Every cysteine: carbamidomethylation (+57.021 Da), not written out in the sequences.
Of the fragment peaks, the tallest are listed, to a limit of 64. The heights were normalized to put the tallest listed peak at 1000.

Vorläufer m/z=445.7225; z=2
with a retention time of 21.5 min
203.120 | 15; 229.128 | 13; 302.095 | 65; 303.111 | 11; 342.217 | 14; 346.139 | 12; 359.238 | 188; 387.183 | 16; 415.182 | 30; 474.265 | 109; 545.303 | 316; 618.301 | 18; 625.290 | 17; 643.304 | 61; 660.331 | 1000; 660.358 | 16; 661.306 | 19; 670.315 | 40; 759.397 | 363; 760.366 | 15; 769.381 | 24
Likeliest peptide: MVDADIAR (prob. 99%)
Modified residues: none | Precursor mass error: -2.6 ppm | Explained intensity: 93% | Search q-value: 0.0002 | Observed mass: 889.430 Da | Peptide ends: one end was not made by the enzyme | Residues the ladder does not order: I6-R8
Explained peaks: {"a2": 203.120, "y2-17": 229.128, "int DAD": 302.095, "y3-17": 342.217, "b3": 346.139, "y3": 359.238, "int DADI": 415.182, "y4": 474.265, "y5": 545.303, "y6-17": 643.304, "y6": 660.331, "y7": 759.397}

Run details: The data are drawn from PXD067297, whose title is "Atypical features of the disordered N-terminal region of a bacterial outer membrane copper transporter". Sample from Caulobacter vibrioides NA1000. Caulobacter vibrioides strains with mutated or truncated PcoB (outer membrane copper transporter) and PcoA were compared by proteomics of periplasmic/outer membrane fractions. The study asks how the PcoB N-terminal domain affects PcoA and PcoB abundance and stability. Enzyme used for proteolysis: trypsin. Data were collected on timsTOF Pro.